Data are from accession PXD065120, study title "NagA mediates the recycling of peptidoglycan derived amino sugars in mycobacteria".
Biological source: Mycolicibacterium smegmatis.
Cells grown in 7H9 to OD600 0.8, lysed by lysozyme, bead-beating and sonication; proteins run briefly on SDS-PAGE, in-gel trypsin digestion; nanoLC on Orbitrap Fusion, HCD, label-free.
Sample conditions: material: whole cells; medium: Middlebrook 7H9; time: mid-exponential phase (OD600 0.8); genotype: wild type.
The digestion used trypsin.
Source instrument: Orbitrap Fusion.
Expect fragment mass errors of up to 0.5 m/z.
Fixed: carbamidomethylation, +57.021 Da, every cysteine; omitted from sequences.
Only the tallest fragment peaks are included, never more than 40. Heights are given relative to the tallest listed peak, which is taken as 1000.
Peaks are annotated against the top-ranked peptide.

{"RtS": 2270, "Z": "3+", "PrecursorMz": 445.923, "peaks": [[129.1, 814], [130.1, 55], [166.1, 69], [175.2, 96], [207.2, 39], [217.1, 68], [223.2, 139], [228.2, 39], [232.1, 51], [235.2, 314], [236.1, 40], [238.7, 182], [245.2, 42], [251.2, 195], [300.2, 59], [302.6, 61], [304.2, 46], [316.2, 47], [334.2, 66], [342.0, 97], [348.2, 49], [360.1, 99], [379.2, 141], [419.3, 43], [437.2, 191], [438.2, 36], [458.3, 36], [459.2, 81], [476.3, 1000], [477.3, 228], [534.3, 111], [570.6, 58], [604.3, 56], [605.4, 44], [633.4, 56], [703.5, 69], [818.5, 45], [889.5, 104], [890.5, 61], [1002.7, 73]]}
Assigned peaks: 476.3 (y4) | 235.2 (y6^3) | 477.3 (y4 iso1) | 238.7 (y4^2) | 379.2 (y3) | 889.5 (y8) | 175.2 (y1) | 459.2 (y4-NH3) | 1002.7 (y9) | 703.5 (y6) | 334.2 (b3) | 890.5 (y8 iso1) | 570.6 (y10^2) | 604.3 (y5) | 633.4 (b6) | 232.1 (y2) | 316.2 (b3-H2O) | 818.5 (y7) | 419.3 (a4) | 458.3 (y4-H2O)
Top hit: VPHLADVKPFGR (prob. 0.99)
Calculated mass: 1334.7459 Da | Bond coverage: 10 of 11 | Species: Mycolicibacterium smegmatis | Stretches of unproven order: V1-P2